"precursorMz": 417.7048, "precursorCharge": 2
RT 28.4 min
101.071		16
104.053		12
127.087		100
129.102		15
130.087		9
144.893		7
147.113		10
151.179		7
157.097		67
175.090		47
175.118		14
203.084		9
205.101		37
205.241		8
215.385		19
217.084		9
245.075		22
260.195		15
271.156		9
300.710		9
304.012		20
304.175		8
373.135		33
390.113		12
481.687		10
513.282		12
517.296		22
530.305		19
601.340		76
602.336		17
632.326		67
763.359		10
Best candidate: AMDEQLK - tentative; else AMDEQIK - tentative
Measured neutral mass: 833.395 Da
Peak assignments for the leading candidate: y1 147.11; y2 260.20; y4 517.30; y5 632.33; y6 763.36; b2 203.08; y1-H2O 129.10; y1-NH3 130.09; a2 175.09; internal DEQ 373.14; imm. Q 101.07; imm. M 104.05

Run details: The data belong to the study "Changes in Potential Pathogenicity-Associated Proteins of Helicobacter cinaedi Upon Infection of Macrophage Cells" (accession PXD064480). Taxon: Helicobacter cinaedi CCUG 18818 = ATCC BAA-847. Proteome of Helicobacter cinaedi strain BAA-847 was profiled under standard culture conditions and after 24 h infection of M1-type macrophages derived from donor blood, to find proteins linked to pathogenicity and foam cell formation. Sample conditions: strain: ATCC BAA-847. Digestion of the proteins employed trypsin. Measurements were performed with Q Exactive HF as the instrument.